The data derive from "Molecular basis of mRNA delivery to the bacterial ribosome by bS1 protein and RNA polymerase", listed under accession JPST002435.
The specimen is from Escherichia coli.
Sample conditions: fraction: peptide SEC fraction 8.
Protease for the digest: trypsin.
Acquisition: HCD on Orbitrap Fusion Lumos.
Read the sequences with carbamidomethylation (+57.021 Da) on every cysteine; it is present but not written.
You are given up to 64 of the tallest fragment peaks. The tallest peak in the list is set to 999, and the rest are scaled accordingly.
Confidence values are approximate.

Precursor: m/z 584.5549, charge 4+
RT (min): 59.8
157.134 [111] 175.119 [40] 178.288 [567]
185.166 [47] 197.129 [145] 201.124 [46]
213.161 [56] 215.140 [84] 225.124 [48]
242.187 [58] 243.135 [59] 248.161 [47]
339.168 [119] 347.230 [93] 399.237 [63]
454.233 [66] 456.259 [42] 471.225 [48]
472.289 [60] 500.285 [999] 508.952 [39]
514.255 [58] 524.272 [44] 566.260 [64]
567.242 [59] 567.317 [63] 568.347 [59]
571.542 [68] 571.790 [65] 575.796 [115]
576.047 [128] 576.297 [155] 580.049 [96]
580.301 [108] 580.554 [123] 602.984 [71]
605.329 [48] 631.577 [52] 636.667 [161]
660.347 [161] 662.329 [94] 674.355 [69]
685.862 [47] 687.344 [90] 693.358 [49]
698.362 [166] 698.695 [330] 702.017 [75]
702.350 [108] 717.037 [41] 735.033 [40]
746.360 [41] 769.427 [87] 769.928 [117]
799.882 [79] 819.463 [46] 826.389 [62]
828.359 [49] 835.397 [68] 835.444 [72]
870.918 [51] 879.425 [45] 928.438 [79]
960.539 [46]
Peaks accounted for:
y18^3 13C	698.695
y18^3	698.362
y16^3	636.667
y17^3	660.347
p-17^4 13C	580.554
b3-18	339.168
p-17^4	580.301
p-18^4	580.049
y3	347.230
a2	215.140
y14^2	835.444
y15^3	602.984
b2	243.135
b2-18	225.124
y2	248.161
y12^2	685.862
y9	960.539
b15-18^2	879.425
Hits:
1. ELNATHWICLHDITANVVTK (confidence 0.90)
Modified residues: only the fixed ones
Molecular formula: C103H163N29O31S
Calculated mass: 2334.1791 Da
Matched intensity: 29%
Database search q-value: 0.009
Precursor neutral mass: 2334.190 Da